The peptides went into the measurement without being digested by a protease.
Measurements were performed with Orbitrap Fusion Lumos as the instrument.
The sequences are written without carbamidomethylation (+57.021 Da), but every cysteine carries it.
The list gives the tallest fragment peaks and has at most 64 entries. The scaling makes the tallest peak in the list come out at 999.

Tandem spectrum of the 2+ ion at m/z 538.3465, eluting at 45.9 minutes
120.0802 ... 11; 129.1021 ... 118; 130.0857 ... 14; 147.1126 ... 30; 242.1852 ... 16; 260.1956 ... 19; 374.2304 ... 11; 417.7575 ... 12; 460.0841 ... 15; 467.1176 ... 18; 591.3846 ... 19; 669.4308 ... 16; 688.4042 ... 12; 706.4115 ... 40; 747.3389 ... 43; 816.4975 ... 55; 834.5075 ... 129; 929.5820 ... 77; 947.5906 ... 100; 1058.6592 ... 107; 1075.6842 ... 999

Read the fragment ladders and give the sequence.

The precursor at m/z 538.3465, charge 2+, has a neutral mass of 1074.678 Da.

y ions, from the C-terminus, starting at water plus a proton (19.018):
y1 147.1126: +128.0948 = K
y2 260.1956: +113.0830 = L/I
y? 591.3846: +331.1890 = a stretch of undetermined residues
y? 706.4115: +115.0269 = D
y? 834.5075: +128.0960 = K
y? 947.5906: +113.0831 = L/I
What remains between the final y ion and the whole peptide (MH+)? 128.10 = K

b series, reading in from the N-terminus, initial value a proton (1.007):
b2 242.1852: +241.1779 = possibly K + L/I (order not shown)
b? 669.4308: +427.2456 = a stretch of undetermined residues
b? 816.4975: +147.0667 = F
b? 929.5820: +113.0845 = L/I
(MH+ - H2O) less the final b ion: 128.09 = K

Given the precursor mass, the b ion at 669.4308 and the y ion at 591.3846 break bonds that are 184.12 apart: possibly A + L/I (order not shown)

Putting the steps together: KLKD<184.12>FLK. This is not a full sequence. Mass does not tell L from I, so L stands for either.

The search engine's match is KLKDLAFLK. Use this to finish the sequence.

LA accounts for the 184.12 gap (calc. 184.121).
Calculated mass 1074.680 Da; observed 1074.678 Da.

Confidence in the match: 0.99
Fragment ions: precursor 1075.6842, y7 834.5075, y1-H2O 129.1021, y8 947.5906, b8 929.5820, b7 816.4975, y6 706.4115, y1 147.1126, y5 591.3846, y2 260.1956, b6 669.4308, b2 242.1852, y1-NH3 130.0857, y7++ 417.7575, y6-H2O 688.4042, imm F 120.0802